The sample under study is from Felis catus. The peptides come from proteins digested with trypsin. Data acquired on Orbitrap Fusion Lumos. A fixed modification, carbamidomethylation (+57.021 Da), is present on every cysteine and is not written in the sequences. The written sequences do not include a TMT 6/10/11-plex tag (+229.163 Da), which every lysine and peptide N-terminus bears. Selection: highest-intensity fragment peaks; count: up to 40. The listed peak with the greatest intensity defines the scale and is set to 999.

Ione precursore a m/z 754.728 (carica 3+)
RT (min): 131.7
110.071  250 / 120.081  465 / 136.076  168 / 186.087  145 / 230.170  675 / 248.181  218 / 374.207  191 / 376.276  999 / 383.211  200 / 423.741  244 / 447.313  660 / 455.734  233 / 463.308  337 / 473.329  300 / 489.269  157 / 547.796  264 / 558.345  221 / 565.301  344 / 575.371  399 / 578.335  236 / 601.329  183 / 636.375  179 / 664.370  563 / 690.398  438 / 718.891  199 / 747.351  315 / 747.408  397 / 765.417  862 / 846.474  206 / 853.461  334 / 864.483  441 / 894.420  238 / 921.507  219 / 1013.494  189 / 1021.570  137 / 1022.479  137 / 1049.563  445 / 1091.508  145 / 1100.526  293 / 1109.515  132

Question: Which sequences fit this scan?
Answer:
1. GMFVTVGQLSCYDQAK, very high

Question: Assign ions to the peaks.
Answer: 120.08 F immonium | 136.08 Y immonium | 186.09 int. GQ | 230.17 intact tag | 376.28 y1 | 447.31 y2 | 558.35 y3-NH3 | 565.30 b3 | 575.37 y3 | 636.38 a4 | 664.37 b4 | 690.40 y4 | 747.41 b5-H2O | 765.42 b5 | 846.47 b6-H2O | 853.46 y5 | 864.48 b6 | 921.51 b7 | 1013.49 y6 | 1021.57 a8 | 1049.56 b8 | 1100.53 y7